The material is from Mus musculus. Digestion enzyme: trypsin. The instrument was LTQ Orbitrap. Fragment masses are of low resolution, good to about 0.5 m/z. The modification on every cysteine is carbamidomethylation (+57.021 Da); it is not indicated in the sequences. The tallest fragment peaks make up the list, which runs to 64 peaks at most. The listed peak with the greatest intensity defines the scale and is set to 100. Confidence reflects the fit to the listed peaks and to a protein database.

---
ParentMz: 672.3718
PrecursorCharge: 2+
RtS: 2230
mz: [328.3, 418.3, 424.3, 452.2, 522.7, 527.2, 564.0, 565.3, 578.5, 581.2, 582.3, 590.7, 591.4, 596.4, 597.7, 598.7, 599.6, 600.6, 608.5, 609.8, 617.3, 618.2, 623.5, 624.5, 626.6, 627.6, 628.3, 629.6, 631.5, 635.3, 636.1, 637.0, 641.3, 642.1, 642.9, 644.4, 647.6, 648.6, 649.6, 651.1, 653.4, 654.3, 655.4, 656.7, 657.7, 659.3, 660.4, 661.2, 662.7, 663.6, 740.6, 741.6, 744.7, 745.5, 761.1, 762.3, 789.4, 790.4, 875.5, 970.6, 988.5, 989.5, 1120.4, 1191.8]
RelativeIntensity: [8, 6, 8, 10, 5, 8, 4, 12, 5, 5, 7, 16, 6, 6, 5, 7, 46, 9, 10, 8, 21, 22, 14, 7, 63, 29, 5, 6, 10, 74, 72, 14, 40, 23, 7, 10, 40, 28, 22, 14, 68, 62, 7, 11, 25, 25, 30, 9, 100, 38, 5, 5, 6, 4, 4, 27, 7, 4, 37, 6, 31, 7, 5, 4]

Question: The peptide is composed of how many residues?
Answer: The peptide has 13 residues.

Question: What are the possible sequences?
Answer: AGNILLNTEGHAK[Label:13C(6)]
Estimated confidence: 99%

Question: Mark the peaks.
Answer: 418.3 = y4 | 762.3 = y7 +NTE | 875.5 = y8 +L | 988.5 = y9 +L | 608.5 = y11²⁺ +NI | 582.3 = b6 | 1120.4 = b11 | 1191.8 = b12 +A | 970.6 = y9-H2O | 452.2 = b5-NH3 | 565.3 = b6-NH3 | 328.3 = a4 | 989.5 = y9 13C